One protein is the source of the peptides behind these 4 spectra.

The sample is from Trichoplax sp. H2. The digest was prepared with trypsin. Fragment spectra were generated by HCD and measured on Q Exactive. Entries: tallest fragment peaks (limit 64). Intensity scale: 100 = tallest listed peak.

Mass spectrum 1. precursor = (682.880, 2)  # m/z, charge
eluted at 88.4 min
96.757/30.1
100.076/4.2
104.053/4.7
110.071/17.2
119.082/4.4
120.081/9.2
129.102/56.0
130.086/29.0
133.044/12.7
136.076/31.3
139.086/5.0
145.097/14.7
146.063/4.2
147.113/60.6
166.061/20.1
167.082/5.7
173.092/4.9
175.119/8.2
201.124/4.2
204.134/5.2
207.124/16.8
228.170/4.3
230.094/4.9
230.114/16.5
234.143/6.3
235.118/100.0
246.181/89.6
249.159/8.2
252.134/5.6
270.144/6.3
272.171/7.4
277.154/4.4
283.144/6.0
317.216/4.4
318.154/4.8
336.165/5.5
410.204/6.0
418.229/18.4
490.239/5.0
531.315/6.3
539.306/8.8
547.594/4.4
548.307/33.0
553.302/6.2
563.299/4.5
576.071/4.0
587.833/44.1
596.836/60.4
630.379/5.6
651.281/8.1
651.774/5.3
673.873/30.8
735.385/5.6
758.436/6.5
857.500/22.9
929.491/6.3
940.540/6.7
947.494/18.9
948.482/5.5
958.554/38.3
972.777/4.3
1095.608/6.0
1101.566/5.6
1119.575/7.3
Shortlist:
* ATPHTVQVIGDVK - 99%
Matched peaks:
96.757/30.1 (n/a)
100.076/4.2 (n/a)
104.053/4.7 (n/a)
110.071/17.2 (Imm-H)
119.082/4.4 (n/a)
120.081/9.2 (n/a)
129.102/56.0 (y_1-H2O)
130.086/29.0 (y_1-NH3)
133.044/12.7 (n/a)
136.076/31.3 (n/a)
139.086/5.0 (n/a)
145.097/14.7 (a_2)
146.063/4.2 (n/a)
147.113/60.6 (y_1)
166.061/20.1 (n/a)
167.082/5.7 (n/a)
173.092/4.9 (b_2)
175.119/8.2 (n/a)
201.124/4.2 (TV internal)
204.134/5.2 (n/a)
207.124/16.8 (PH-CO internal)
228.170/4.3 (y_2-H2O)
230.094/4.9 (n/a)
230.114/16.5 (n/a)
234.143/6.3 (n/a)
235.118/100.0 (PH internal)
246.181/89.6 (y_2)
249.159/8.2 (n/a)
252.134/5.6 (b_3-H2O)
270.144/6.3 (b_3)
272.171/7.4 (n/a)
277.154/4.4 (n/a)
283.144/6.0 (n/a)
317.216/4.4 (n/a)
318.154/4.8 (TPH-H2O internal)
336.165/5.5 (TPH internal)
410.204/6.0 (n/a)
418.229/18.4 (y_4)
490.239/5.0 (b_5-H2O)
531.315/6.3 (y_5)
539.306/8.8 (y_10-H2O++)
547.594/4.4 (n/a)
548.307/33.0 (y_10++)
553.302/6.2 (n/a)
563.299/4.5 (n/a)
576.071/4.0 (n/a)
587.833/44.1 (y_11-H2O++)
596.836/60.4 (y_11++)
630.379/5.6 (y_6)
651.281/8.1 (n/a)
651.774/5.3 (n/a)
673.873/30.8 (p-H2O++)
735.385/5.6 (b_7)
758.436/6.5 (y_7)
857.500/22.9 (y_8)
929.491/6.3 (n/a)
940.540/6.7 (y_9-H2O)
947.494/18.9 (n/a)
948.482/5.5 (n/a)
958.554/38.3 (y_9)
972.777/4.3 (n/a)
1095.608/6.0 (y_10)
1101.566/5.6 (b_11-H2O)
1119.575/7.3 (b_11)

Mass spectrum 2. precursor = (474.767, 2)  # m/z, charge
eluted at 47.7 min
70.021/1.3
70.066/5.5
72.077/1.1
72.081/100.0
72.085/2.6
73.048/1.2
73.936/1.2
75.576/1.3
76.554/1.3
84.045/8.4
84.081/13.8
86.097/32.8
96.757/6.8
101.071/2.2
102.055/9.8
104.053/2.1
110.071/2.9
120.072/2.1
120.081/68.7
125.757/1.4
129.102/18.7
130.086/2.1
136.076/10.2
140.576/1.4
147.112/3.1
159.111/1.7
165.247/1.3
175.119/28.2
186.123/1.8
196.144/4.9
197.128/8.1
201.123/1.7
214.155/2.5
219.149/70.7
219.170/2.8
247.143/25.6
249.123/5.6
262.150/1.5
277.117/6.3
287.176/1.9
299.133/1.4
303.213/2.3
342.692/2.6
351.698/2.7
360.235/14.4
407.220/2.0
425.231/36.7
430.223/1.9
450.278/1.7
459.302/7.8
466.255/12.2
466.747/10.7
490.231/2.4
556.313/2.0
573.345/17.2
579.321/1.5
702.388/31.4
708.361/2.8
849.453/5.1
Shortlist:
* VFENVGKR - 99%
Matched peaks:
70.021/1.3 (n/a)
70.066/5.5 (n/a)
72.077/1.1 (n/a)
72.081/100.0 (Imm-V)
72.085/2.6 (n/a)
73.048/1.2 (n/a)
73.936/1.2 (n/a)
75.576/1.3 (n/a)
76.554/1.3 (n/a)
84.045/8.4 (Imm-E-H2O)
84.081/13.8 (Imm-K-NH3)
86.097/32.8 (n/a)
96.757/6.8 (n/a)
101.071/2.2 (n/a)
102.055/9.8 (Imm-E)
104.053/2.1 (n/a)
110.071/2.9 (n/a)
120.072/2.1 (n/a)
120.081/68.7 (Imm-F)
125.757/1.4 (n/a)
129.102/18.7 (n/a)
130.086/2.1 (n/a)
136.076/10.2 (n/a)
140.576/1.4 (n/a)
147.112/3.1 (n/a)
159.111/1.7 (n/a)
165.247/1.3 (n/a)
175.119/28.2 (y_1)
186.123/1.8 (GK internal)
196.144/4.9 (n/a)
197.128/8.1 (n/a)
201.123/1.7 (n/a)
214.155/2.5 (n/a)
219.149/70.7 (a_2)
219.170/2.8 (n/a)
247.143/25.6 (b_2)
249.123/5.6 (FE-CO internal)
262.150/1.5 (n/a)
277.117/6.3 (FE internal)
287.176/1.9 (y_5++)
299.133/1.4 (n/a)
303.213/2.3 (y_2)
342.692/2.6 (y_6-H2O++)
351.698/2.7 (y_6++)
360.235/14.4 (y_3)
407.220/2.0 (n/a)
425.231/36.7 (y_7++)
430.223/1.9 (n/a)
450.278/1.7 (n/a)
459.302/7.8 (y_4)
466.255/12.2 (p-NH3++)
466.747/10.7 (n/a)
490.231/2.4 (b_4)
556.313/2.0 (y_5-NH3)
573.345/17.2 (y_5)
579.321/1.5 (n/a)
702.388/31.4 (y_6)
708.361/2.8 (n/a)
849.453/5.1 (y_7)

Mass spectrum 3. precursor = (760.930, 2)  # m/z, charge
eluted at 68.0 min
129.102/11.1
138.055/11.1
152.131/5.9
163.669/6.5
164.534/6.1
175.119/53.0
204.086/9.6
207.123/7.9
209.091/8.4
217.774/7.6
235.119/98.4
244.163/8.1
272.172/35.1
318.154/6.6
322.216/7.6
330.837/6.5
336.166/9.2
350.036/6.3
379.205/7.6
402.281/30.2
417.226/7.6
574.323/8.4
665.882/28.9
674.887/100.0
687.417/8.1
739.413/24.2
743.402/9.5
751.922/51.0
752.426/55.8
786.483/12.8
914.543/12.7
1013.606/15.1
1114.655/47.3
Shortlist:
* ATPHTVQVIGDVKR - 99%
Matched peaks:
129.102/11.1 (n/a)
138.055/11.1 (n/a)
152.131/5.9 (n/a)
163.669/6.5 (n/a)
164.534/6.1 (n/a)
175.119/53.0 (y_1)
204.086/9.6 (n/a)
207.123/7.9 (PH-CO internal)
209.091/8.4 (n/a)
217.774/7.6 (n/a)
235.119/98.4 (PH internal)
244.163/8.1 (n/a)
272.172/35.1 (n/a)
318.154/6.6 (TPH-H2O internal)
322.216/7.6 (n/a)
330.837/6.5 (n/a)
336.166/9.2 (TPH internal)
350.036/6.3 (n/a)
379.205/7.6 (n/a)
402.281/30.2 (y_3)
417.226/7.6 (n/a)
574.323/8.4 (y_5)
665.882/28.9 (y_12-H2O++)
674.887/100.0 (y_12++)
687.417/8.1 (y_6)
739.413/24.2 (n/a)
743.402/9.5 (n/a)
751.922/51.0 (p-H2O++)
752.426/55.8 (p-H2O++ iso1)
786.483/12.8 (y_7)
914.543/12.7 (y_8)
1013.606/15.1 (y_9)
1114.655/47.3 (y_10)

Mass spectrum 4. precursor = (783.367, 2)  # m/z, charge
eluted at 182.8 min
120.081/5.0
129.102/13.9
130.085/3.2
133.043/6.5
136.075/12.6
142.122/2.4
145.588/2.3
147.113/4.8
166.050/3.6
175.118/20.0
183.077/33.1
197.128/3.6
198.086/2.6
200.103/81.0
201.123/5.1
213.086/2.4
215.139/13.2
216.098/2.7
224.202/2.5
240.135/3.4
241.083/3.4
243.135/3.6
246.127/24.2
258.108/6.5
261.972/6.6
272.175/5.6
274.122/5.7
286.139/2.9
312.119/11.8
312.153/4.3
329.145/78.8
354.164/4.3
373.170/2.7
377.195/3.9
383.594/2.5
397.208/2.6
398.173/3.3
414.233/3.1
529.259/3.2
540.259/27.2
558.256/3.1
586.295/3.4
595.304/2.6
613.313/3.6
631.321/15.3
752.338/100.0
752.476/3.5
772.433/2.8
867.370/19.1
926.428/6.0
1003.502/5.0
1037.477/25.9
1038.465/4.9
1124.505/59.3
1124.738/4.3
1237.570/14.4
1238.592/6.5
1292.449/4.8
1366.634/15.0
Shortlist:
* AQEISGLDPDYAMR - 99%
Matched peaks:
120.081/5.0 (n/a)
129.102/13.9 (n/a)
130.085/3.2 (n/a)
133.043/6.5 (n/a)
136.075/12.6 (Imm-Y)
142.122/2.4 (n/a)
145.588/2.3 (n/a)
147.113/4.8 (n/a)
166.050/3.6 (n/a)
175.118/20.0 (y_1)
183.077/33.1 (b_2-NH3)
197.128/3.6 (n/a)
198.086/2.6 (n/a)
200.103/81.0 (b_2)
201.123/5.1 (IS internal)
213.086/2.4 (DP internal)
215.139/13.2 (EI-CO internal)
216.098/2.7 (n/a)
224.202/2.5 (n/a)
240.135/3.4 (n/a)
241.083/3.4 (n/a)
243.135/3.6 (EI internal)
246.127/24.2 (n/a)
258.108/6.5 (QE internal)
261.972/6.6 (n/a)
272.175/5.6 (n/a)
274.122/5.7 (n/a)
286.139/2.9 (GLD internal)
312.119/11.8 (b_3-NH3)
312.153/4.3 (n/a)
329.145/78.8 (b_3)
354.164/4.3 (n/a)
373.170/2.7 (SGLD internal)
377.195/3.9 (y_3)
383.594/2.5 (n/a)
397.208/2.6 (n/a)
398.173/3.3 (n/a)
414.233/3.1 (n/a)
529.259/3.2 (b_5)
540.259/27.2 (y_4)
558.256/3.1 (n/a)
586.295/3.4 (n/a)
595.304/2.6 (n/a)
613.313/3.6 (n/a)
631.321/15.3 (n/a)
752.338/100.0 (y_6)
752.476/3.5 (n/a)
772.433/2.8 (n/a)
867.370/19.1 (y_7)
926.428/6.0 (n/a)
1003.502/5.0 (n/a)
1037.477/25.9 (y_9)
1038.465/4.9 (n/a)
1124.505/59.3 (y_10)
1124.738/4.3 (n/a)
1237.570/14.4 (y_11)
1238.592/6.5 (n/a)
1292.449/4.8 (n/a)
1366.634/15.0 (y_12)

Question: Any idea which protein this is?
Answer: Catalase (TRIADDRAFT_63434, B3SC13, Trichoplax adhaerens).

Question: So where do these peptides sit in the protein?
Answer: VFENVGKR (97-104), AQEISGLDPDYAMR (248-261), ATPHTVQVIGDVK (417-429), ATPHTVQVIGDVKR (417-430).

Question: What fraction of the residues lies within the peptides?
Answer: A total of 36 of 506 residues (7%).